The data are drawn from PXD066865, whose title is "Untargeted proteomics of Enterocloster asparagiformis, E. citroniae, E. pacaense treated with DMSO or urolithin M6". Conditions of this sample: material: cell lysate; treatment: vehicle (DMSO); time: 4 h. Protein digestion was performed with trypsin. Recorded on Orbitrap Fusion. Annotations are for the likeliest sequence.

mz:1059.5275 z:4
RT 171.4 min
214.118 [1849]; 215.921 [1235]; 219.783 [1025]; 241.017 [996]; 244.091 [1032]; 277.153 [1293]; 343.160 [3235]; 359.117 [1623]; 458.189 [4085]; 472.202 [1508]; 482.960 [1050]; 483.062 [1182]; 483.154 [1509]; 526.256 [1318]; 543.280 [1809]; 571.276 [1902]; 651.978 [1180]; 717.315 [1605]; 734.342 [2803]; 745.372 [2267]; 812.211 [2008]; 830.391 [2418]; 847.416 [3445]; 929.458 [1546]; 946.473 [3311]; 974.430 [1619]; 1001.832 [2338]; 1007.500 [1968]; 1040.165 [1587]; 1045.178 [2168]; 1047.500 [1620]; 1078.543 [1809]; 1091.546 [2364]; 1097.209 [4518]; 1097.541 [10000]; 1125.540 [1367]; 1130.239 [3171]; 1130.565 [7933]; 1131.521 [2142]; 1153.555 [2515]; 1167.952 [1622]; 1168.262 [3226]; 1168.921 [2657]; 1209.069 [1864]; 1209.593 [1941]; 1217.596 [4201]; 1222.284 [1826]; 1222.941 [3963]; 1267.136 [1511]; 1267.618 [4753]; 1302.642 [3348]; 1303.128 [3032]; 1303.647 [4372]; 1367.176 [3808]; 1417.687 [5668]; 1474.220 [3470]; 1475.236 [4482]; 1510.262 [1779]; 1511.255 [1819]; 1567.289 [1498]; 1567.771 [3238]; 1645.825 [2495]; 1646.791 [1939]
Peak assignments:
745.372,y6
974.430,y8
1153.555,y20^2+
1267.136,y22^2+
1302.642,y23^2+
1367.176,y24^2+
1417.687,y25^2+
1474.220,y26^2+
1567.289,y28^2+
1045.178,y28^3+
1097.209,y30^3+
1130.239,y31^3+
1222.284,y33^3+
214.118,b2
343.160,b3
458.189,b4
571.276,b5
734.342,b6
847.416,b7
946.473,b8
1217.596,b11
1209.069,y21-NH3^2+
717.315,b6-NH3
830.391,b7-NH3
929.458,b8-NH3
543.280,a5
244.091,int(NE)
277.153,int(IY)
359.117,int(NED)
472.202,int(NEDI)
1097.541,y30^3+ 13C
1130.565,y31^3+ 13C
Peptide call: VNEDIYLVGVDALTEAVQNVLEDKQTGTVFNDHFSQAR
Reliability: 90%
Could also be: none close
Modifications: none | Chemical formula: C185H288N50O64 | Theoretical neutral mass: 4234.0818 Da | Matched intensity: 58% | Backbone bonds with an ion: 17 of 37 | Source protein: D-galactose/methyl-galactoside binding periplasmic protein MglB (ABID13_000051, A0A3E2VFC3) | Location: 299-336 | Precursor neutral mass: 4234.081 Da | Order taken from the database: V1-N2, G9-V10, V17-Q18, N19-F30, N31-D32, H33-R38